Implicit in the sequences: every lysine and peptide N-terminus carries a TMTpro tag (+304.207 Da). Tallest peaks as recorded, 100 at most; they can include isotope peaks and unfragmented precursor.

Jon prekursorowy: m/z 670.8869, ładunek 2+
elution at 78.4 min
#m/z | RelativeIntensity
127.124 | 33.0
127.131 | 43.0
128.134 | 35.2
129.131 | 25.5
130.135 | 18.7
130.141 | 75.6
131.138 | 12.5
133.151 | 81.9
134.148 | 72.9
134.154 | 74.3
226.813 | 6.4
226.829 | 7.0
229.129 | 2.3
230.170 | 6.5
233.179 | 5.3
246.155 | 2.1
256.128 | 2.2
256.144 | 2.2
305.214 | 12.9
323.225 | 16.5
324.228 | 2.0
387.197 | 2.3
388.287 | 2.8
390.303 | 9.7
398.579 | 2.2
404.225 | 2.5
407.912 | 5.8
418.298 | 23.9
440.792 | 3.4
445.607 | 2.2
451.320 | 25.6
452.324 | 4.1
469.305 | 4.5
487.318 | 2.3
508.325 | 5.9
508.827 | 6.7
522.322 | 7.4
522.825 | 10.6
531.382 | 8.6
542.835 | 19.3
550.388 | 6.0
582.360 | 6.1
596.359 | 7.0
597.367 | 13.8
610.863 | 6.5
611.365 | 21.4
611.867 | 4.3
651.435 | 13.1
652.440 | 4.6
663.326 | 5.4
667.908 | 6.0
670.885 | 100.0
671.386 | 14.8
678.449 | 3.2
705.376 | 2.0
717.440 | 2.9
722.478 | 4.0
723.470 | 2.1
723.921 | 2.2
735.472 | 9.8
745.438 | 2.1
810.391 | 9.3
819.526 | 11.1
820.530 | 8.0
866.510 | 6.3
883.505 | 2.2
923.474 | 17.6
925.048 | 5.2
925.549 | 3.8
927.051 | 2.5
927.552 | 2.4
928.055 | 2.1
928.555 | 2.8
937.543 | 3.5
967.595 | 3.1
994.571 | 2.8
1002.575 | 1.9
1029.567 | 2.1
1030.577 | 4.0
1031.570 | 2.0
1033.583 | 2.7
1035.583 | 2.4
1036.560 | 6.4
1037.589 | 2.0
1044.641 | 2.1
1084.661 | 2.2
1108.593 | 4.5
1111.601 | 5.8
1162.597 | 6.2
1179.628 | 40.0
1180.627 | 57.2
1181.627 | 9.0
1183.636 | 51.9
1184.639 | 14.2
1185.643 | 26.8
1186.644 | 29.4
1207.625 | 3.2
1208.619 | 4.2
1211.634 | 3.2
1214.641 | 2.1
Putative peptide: ILFGMAGTAR
How sure: 99%
Mods: only the fixed ones; Theoretical neutral mass: 1339.7607 Da; Precursor error: -1.1 ppm; Share of listed intensity explained: 55%; Bonds covered: 8 of 9; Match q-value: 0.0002; Measured neutral mass: 1339.759 Da; Order not shown by the fragments: A9-R10
What each peak is: 246.155 = y2, 404.225 = y4, 663.326 = y7, 810.391 = y8, 923.474 = y9, 418.298 = b1, 531.382 = b2, 678.449 = b3, 735.472 = b4, 866.510 = b5, 937.543 = b6, 994.571 = b7, 229.129 = y2-NH3, 387.197 = y4-NH3, 390.303 = a1, 670.885 = p(2+), 305.214 = tag ion, 127.124 = reporter, 127.131 = reporter, 128.134 = reporter, 129.131 = reporter, 130.135 = reporter, 130.141 = reporter, 131.138 = reporter, 133.151 = reporter, 134.148 = reporter, 134.154 = reporter, 671.386 = p(2+)+i

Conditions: The proteins had been digested by trypsin. The instrument used was Orbitrap Fusion Lumos.